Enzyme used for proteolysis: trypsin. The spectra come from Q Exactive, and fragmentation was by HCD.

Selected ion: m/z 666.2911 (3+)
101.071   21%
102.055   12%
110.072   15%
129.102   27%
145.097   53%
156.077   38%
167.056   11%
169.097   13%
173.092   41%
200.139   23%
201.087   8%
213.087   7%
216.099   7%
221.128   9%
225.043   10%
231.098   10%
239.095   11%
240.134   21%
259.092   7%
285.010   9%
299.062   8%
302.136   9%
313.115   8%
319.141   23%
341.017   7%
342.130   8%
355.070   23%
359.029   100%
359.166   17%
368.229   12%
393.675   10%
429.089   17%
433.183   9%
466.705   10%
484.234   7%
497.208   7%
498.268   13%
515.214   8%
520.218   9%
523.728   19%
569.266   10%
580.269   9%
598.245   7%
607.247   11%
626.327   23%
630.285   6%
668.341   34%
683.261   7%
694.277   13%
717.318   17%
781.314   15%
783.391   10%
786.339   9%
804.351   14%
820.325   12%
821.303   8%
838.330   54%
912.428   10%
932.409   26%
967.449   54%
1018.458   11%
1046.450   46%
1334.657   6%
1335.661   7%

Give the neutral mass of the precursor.
1995.851 Da, the result of (m/z minus 1.00728) times 3.

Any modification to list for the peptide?
Modifications to report: none.

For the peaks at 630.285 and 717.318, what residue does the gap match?
The difference is 87.033, which corresponds to serine (S), residue mass 87.032.

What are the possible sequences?
SDRPSSSSQNIGSSSSNYH [high, 99%]

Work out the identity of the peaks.
101.071 -> imm. Q, 110.072 -> imm. H, 156.077 -> y1, 319.141 -> y2, 359.166 -> b3, 393.675 -> b8-18^2, 433.183 -> y3, 466.705 -> b9^2, 515.214 -> b10-17^2, 520.218 -> y4, 523.728 -> b10^2, 580.269 -> b11^2, 607.247 -> y5, 630.285 -> b6, 694.277 -> y6, 717.318 -> b7, 781.314 -> y7, 786.339 -> b8-18, 804.351 -> b8, 820.325 -> y8-18, 821.303 -> y8-17, 838.330 -> y8, 932.409 -> b9, 1018.458 -> a10, 1046.450 -> b10

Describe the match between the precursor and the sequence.
theoretical_mz=666.2912; error=-0.2 ppm.

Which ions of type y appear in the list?
y1, y2, y3, y4, y5, y6, y7 and y8.

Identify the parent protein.
Ciz1 zinc finger protein, isoform A (Ciz1, Q9VT61), residues 128 to 146.

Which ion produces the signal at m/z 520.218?
The identity of the m/z 520.218 peak is y4: the last 4 residues (SNYH), charge 1+.